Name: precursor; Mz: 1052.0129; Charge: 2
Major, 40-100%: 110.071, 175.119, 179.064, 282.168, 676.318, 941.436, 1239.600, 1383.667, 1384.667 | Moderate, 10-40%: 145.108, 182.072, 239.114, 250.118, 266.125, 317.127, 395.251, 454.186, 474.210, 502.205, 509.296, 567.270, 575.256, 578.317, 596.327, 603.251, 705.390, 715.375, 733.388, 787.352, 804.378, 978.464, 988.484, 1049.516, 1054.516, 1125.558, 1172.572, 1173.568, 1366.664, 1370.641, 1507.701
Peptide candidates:
- [+144.1021]-HLNSHMNALHQGMQANR	near certain, 99%
PTMs: an iTRAQ 4-plex tag on the N-terminus
Elemental formula: C83[13C]3H139N32[15N]O25S2
Calculated monoisotopic mass: 2102.0132 Da
Precursor mass error: -0.9 ppm
Share of listed intensity explained: 63%
Bond coverage: 12 of 16
Protein's organism: Mus musculus
Observed mass: 2102.011 Da
Fragment ions: 110.071 [Imm-H] | 145.108 [cleaved tag] | 175.119 [y1] | 266.125 [int(HQ)] | 282.168 [b1] | 317.127 [int(MNA)] | 395.251 [b2] | 454.186 [int(HMNA)] | 509.296 [b3] | 578.317 [b4-H2O] | 596.327 [b4] | 676.318 [y6] | 705.390 [a5] | 715.375 [b5-H2O] | 733.388 [b5] | 787.352 [y7-NH3] | 804.378 [y7] | 941.436 [y8] | 978.464 [b7] | 1049.516 [b8] | 1054.516 [y9] | 1125.558 [y10] | 1239.600 [y11] | 1370.641 [y12] | 1507.701 [y13]

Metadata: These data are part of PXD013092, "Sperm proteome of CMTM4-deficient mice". Species: Mus musculus. Sample details: material: sperm; itraq mix: Cmtm4 knockout and wild type. Peptides were produced with trypsin as the protease. MS instrument: Q Exactive.